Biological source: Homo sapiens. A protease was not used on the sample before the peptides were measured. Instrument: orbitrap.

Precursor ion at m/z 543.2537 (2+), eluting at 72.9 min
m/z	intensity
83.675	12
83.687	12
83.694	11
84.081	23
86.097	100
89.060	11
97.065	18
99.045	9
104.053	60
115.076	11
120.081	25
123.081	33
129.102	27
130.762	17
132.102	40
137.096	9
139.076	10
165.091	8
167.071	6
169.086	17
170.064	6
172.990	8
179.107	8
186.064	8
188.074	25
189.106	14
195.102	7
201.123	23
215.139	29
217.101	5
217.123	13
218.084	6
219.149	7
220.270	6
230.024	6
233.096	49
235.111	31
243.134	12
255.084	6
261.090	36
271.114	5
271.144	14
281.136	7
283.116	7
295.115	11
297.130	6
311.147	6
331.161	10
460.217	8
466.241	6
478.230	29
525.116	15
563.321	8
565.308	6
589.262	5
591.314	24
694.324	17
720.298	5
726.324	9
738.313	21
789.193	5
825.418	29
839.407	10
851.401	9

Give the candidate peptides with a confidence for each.
MESDKFICI - 0.99

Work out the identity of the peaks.
84.081: imm K-NH3
86.097: imm L/I
104.053: imm M
120.081: imm F
132.102: y(1)
217.101: y(2)-H2O
233.096: a(2)
235.111: y(2)
261.090: b(2)
331.161: internal SDK
478.230: internal SDKF
720.298: b(6)-H2O
738.313: b(6)
825.418: y(7)
851.401: b(7)

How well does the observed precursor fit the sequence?
By calculation the m/z is 543.2539, which means an error of -0.4 ppm.